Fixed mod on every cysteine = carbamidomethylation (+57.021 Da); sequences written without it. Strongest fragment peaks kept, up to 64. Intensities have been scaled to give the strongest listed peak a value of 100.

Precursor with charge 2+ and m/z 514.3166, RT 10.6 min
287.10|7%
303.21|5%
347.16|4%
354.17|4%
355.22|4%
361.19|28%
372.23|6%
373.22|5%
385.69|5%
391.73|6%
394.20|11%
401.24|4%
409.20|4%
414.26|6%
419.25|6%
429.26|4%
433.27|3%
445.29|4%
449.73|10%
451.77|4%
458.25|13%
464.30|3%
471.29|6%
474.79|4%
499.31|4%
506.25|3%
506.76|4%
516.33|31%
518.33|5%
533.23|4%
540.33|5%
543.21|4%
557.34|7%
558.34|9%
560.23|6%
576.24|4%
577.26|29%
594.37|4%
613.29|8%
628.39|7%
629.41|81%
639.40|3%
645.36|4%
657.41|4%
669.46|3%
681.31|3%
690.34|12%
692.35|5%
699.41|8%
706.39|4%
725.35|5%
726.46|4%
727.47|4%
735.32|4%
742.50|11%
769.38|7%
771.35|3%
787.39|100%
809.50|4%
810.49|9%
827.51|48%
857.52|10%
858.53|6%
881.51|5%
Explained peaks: 355.22 y6-17^2, 372.23 y3, 401.24 b4, 414.26 y7^2, 471.29 y4, 557.34 b5, 726.46 y6, 809.50 y7-18, 810.49 y7-17, 827.51 y7, 881.51 b8
Sequence: TVTVRVPQK
Estimated confidence: firm
Alternative assignments: none close
Modifications: none | Formula: C45H82N14O13 | Observed mass: 1026.619 Da | Order taken from the database: T1-V2, P7-Q8

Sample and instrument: The sample was sourced from Ovis aries. Protease: trypsin. Run on timsTOF Pro.